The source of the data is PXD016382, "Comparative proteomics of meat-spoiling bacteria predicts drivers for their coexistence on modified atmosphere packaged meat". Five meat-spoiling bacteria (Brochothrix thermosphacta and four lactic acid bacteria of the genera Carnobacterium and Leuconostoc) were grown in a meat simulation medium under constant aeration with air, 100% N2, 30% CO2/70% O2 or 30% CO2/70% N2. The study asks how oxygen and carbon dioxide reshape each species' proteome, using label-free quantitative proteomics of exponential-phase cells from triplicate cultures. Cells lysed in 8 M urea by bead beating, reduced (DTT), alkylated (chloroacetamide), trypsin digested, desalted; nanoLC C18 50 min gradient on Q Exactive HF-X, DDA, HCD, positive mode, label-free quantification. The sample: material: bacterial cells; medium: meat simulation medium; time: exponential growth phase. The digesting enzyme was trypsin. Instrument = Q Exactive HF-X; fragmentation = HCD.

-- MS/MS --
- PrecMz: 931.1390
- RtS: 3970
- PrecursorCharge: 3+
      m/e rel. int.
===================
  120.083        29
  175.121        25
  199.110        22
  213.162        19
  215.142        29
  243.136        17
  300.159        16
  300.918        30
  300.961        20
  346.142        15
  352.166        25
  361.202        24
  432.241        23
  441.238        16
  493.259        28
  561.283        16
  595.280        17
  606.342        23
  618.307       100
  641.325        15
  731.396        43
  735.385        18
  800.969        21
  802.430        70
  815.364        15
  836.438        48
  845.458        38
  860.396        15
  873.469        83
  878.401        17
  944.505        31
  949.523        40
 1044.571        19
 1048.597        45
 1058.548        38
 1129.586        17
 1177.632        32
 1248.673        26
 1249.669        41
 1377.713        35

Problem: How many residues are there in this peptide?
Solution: It contains 27 residues.

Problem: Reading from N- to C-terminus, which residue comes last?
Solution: Arginine (R).

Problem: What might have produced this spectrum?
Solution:
1. ADIESGTGFLLTLDNDANAAALGEAWR - 0.99

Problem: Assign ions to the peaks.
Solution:
  618.307 y5
  873.469 y8
  802.430 y7
  731.396 y6
  1058.548 y10
  944.505 y9
  215.142 internal LT
  120.083 immonium F
  175.121 y1
  361.202 y2
  432.241 y3
  878.401 b9
  243.136 internal IE
  1129.586 y11
  561.283 y4
  300.159 b3
  860.396 b9-H2O

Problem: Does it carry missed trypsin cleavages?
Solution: Zero missed sites.